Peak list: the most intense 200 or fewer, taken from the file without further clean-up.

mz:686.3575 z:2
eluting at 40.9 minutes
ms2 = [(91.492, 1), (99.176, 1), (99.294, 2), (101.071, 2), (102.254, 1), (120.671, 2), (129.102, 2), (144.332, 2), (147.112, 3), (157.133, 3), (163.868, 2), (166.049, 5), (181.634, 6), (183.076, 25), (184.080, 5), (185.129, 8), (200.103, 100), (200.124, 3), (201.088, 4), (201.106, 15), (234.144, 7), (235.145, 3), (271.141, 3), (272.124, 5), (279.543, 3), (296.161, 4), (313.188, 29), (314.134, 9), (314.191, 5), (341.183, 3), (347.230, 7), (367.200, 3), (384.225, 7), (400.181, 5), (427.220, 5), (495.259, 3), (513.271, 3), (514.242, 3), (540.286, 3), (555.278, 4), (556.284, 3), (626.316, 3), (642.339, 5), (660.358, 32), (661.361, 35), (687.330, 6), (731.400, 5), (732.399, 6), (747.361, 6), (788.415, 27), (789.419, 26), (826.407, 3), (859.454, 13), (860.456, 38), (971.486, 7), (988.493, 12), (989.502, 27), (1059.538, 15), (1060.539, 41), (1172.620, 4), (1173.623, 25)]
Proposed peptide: AQIAEAGAPTDISK [very strong]
Modifications: none
Elemental formula: C58H98N16O22
Monoisotopic mass: 1370.7042 Da
Bond coverage: 10 of 13
Residues whose order the peaks leave open: A1-Q2, P9-D11
Assigned peaks: 101.071 -> imm(Q), 129.102 -> y1-H2O, 147.112 -> y1, 157.133 -> internal IA-CO, 183.076 -> b2-NH3, 184.080 -> b2-NH3 isotope, 185.129 -> internal IA, 200.103 -> b2, 201.088 -> internal AE, 201.106 -> b2 isotope, 234.144 -> y2, 235.145 -> y2 isotope, 272.124 -> internal AEA, 296.161 -> b3-NH3, 313.188 -> b3, 314.134 -> internal PTD, 314.191 -> b3 isotope, 347.230 -> y3, 367.200 -> b4-NH3, 384.225 -> b4, 427.220 -> internal PTDI, 495.259 -> b5-H2O, 513.271 -> b5, 642.339 -> y6-H2O, 660.358 -> y6, 731.400 -> y7, 788.415 -> y8, 789.419 -> y8 isotope, 859.454 -> y9, 971.486 -> y10-NH3, 988.493 -> y10, 1059.538 -> y11, 1172.620 -> y12

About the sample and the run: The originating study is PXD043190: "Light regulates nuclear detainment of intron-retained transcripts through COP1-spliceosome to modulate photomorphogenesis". Organism: Arabidopsis thaliana. Conditions of this sample: genotype: DCS3 overexpression (HA tag); treatment: immunoprecipitation bait DCS3 (HA tag). The protease used was trypsin. MS instrument: Orbitrap Fusion | fragmentation: HCD.